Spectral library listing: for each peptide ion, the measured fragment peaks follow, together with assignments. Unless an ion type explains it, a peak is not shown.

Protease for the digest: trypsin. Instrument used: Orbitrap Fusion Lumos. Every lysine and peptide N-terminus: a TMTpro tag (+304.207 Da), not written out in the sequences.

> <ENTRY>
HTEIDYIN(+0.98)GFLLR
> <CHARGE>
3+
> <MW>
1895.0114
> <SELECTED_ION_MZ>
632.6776
       mz Rel. Int.       Ion
-----------------------------
  136.075        20     imm Y
  175.118        13        y1
  221.640        13     b1^2+
  263.159        23  b2-18^2+
  271.176         6     y2-17
  272.164        22     b2^2+
  327.679        29  b3-18^2+
  336.685        72     b3^2+
  393.228         9     b4^2+
  414.277        11        a1
  433.208         6 IN(+0.98)GF internal
  441.735        30  b5-18^2+
  442.273        41        b1
  450.740       100     b5^2+
  525.311         3     b2-18
  543.322        11        b2
  548.356         3        y4
  605.374        60        y5
  644.370         4        a3
  654.354         6     b3-18
  672.361        28        b3
  703.375        13     y6-17
  720.402        88        y6
  785.448         3        b4
  833.486        28        y7
  900.474        19        b5
  996.548        14        y8
 1063.534         5        b6
 1111.573        16        y9
 1224.667         3       y10
END
Confidence: confident

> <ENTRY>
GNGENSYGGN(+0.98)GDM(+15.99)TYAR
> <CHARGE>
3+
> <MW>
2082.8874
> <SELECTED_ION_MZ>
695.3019
       mz Rel. Int.       Ion
-----------------------------
  136.076        79     imm Y
  184.072         8 NS-18 internal
  202.083         7 NS internal
  221.092         5 YG internal
  246.156        12        y2
  305.214         6   tag ion
  362.236        17        b1
  409.219        18        y3
  476.278        30        b2
  510.267        16        y4
  516.274         5     b3-17
  533.299        36        b3
  593.304        30     y5-64
  634.345        21        a4
  644.332         4     b4-18
  645.317         6     b4-17
  657.302        18        y5
  662.343        95        b4
  748.393         7        a5
  759.364         5     b5-17
  765.352        40     y7-64
  772.331         9        y6
  776.386        38        b5
  829.350        29        y7
  835.424         8        a6
  845.407        46     b6-18
  863.419        48        b6
  880.378        24     y8-64
  937.398        28     y9-64
  944.378        10        y8
  983.393         4     y9-18
  994.420       100    y10-64
 1001.396        24        y9
 1058.421        60       y10
 1157.484        17    y11-64
 1221.488         8       y11
END
Confidence: confident